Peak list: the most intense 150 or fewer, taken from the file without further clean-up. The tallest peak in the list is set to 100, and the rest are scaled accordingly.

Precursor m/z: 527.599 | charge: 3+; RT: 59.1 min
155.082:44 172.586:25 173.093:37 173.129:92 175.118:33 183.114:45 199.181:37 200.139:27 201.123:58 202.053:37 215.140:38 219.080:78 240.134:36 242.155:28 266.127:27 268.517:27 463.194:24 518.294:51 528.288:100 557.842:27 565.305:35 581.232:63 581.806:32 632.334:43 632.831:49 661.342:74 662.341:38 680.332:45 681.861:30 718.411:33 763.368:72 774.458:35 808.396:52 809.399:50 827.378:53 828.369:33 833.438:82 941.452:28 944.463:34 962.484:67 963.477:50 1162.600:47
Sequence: AM[Oxidation]VTSLEDSLNKEK
Probability correct: 99%
Mods: oxidation on M2; Molecular formula: C65H113N17O26S; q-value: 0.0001; Protein's organism: Mus musculus
Assigned peaks: 833.438 y7+ | 219.080 b2+ | 962.484 y8+ | 518.294 y4+ | 1162.600 y10+ | 155.082 b2-CH4SO+ | 944.463 y8-H2O+ | 718.411 y6+ | 581.806 y10++ | 681.861 y12++

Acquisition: This one is from Mus musculus. Proteins were proteolysed with trypsin. Spectra were acquired by HCD fragmentation; the instrument was Orbitrap Exploris 480.